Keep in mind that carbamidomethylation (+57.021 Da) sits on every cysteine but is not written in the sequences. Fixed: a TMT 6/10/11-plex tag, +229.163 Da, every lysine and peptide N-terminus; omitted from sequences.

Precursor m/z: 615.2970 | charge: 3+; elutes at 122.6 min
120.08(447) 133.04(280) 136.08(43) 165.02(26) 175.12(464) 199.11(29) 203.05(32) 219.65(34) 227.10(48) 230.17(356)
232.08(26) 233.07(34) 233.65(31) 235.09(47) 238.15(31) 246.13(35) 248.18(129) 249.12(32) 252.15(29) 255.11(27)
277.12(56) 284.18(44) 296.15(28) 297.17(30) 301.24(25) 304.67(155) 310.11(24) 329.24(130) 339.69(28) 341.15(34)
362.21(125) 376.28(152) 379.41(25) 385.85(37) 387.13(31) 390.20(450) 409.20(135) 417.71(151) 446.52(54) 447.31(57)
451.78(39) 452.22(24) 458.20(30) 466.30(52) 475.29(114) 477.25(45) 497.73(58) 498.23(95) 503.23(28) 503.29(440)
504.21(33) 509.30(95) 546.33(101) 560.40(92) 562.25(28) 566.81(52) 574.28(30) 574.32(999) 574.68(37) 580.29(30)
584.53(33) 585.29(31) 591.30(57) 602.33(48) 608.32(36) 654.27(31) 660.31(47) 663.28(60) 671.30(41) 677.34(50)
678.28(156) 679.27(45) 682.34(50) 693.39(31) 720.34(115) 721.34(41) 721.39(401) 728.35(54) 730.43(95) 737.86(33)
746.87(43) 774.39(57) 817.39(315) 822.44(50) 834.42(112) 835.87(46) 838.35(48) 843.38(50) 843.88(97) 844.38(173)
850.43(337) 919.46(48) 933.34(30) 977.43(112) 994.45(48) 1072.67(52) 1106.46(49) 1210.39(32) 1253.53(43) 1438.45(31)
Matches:
#1 CLAFECPENYRR, very strong, 99%
Mods: only the fixed ones
Chemical formula: C76[13C]4H123N22[15N]O23S2
Monoisotopic mass: 1842.8708 Da
Precursor mass error: -0.9 ppm
Cleavages seen: 8 of 11
Protein match: Fibulin-1 (FBLN1, P23142)
Protein positions: 551-562
Taxon: Homo sapiens
Neutral mass: 1842.869 Da
Order not shown by the fragments: P7-E8, N9-R11
What each peak is: F immonium = 120.08 | C(cam) immonium = 133.04 | Y immonium = 136.08 | y1 = 175.12 | internal PE-CO = 199.11 | internal PE = 227.10 | tag ion = 230.17 | internal FE-CO = 249.12 | internal FE = 277.12 | y4-NH3^2 = 296.15 | y4^2 = 304.67 | internal PEN = 341.15 | a1 = 362.21 | internal ECP = 387.13 | b1 = 390.20 | y6-NH3^2 = 409.20 | y6^2 = 417.71 | a2 = 475.29 | y3-NH3 = 477.25 | y7^2 = 497.73 | b2 = 503.29 | internal PENY = 504.21 | a3 = 546.33 | y8^2 = 562.25 | b3 = 574.32 | y4-NH3 = 591.30 | y4 = 608.32 | internal PENYR = 660.31 | y10^2 = 671.30 | a4 = 693.39 | y5-NH3 = 720.34 | b4 = 721.39 | y6-NH3 = 817.39 | a5 = 822.44 | y6 = 834.42 | b5 = 850.43 | y7-NH3 = 977.43 | y7 = 994.45 | y8-NH3 = 1106.46 | y9-NH3 = 1253.53

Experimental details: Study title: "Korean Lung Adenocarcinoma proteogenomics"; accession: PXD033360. organism=Homo sapiens. Experimental condition: material: lung tissue; clinical group: never-smoker lung adenocarcinoma without EGFR or ALK alteration; extract: tryptic peptides, high-pH reversed-phase fraction, global proteome; fraction: 16. Digestion of the proteins employed trypsin. MS/MS on Q Exactive, fragmentation by HCD.